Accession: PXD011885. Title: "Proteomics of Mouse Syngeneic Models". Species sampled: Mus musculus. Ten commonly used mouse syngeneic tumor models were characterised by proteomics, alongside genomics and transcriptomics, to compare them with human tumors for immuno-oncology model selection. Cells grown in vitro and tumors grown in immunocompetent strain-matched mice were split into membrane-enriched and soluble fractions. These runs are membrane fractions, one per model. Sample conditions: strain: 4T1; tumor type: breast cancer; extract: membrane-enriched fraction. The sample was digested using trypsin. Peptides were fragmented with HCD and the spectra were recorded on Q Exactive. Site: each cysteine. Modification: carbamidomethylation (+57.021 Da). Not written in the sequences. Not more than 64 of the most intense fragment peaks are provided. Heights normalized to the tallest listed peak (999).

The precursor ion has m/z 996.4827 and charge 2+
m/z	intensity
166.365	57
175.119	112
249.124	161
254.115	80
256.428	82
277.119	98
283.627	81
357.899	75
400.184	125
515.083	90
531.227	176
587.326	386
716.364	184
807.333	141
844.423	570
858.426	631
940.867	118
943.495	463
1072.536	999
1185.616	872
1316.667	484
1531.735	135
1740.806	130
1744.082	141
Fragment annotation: 175.119 (y(1)), 587.326 (y(5)), 716.364 (y(6)), 844.423 (y(7)), 943.495 (y(8)), 1072.536 (y(9)), 1185.616 (y(10)), 1316.667 (y(11)), 1531.735 (y(13)), 858.426 (y(15)^2), 277.119 (b(2)), 807.333 (b(7)), 249.124 (a(2)), 400.184 (PSSQ internal)
Possible sequences:
  FEPSSQMIEVQEGQNLR 0.99
Molecular formula: C84H134N24O30S
Mass error: +4.5 ppm
Explained intensity: 84%
From protein: BOS complex subunit NOMO1 (Nomo1, Q6GQT9)
Order not shown by the fragments: F1-E2, P3-S4, S5-Q6, G13-L16